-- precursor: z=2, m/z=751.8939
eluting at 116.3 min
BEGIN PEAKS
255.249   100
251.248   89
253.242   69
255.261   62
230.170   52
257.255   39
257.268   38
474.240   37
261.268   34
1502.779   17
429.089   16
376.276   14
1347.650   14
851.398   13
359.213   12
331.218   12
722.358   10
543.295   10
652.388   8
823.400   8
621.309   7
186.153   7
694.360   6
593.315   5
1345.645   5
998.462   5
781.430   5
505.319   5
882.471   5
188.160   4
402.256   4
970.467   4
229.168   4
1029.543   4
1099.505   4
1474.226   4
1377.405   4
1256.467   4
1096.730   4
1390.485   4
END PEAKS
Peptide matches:
1. [TMT6plex]-EDFTEFEK[TMT6plex] (very high, 99%)
Theoretical neutral mass: 1501.7706 Da
Share of listed intensity explained: 31%
Bonds covered: 7 of 7
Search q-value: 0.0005
From protein: Eukaryotic translation initiation factor 3, subunit Jb (A0A3Q2D6P6)
Protein positions: 122-129
Organism: Cyprinodon variegatus
Neutral mass: 1501.773 Da
Peak identities:
mz,ion
230.170,tag ion
331.218,a1
359.213,b1
376.276,y1
474.240,b2
505.319,y2
593.315,a3
621.309,b3
652.388,y3
694.360,a4
722.358,b4
781.430,y4
823.400,a5
851.398,b5
882.471,y5
970.467,a6
998.462,b6
1029.543,y6
1502.779,p

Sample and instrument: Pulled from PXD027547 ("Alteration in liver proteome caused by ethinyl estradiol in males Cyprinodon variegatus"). The sample was obtained from Cyprinodon variegatus. Sample details: run type: fraction series; material: liver; sex: male; TMT mix: 5 ethinyl estradiol 100 ng/L pools and 5 solvent control (DMSO) pools; time: 7 days exposure. Digestion protease: trypsin. Spectra from LTQ Orbitrap Elite.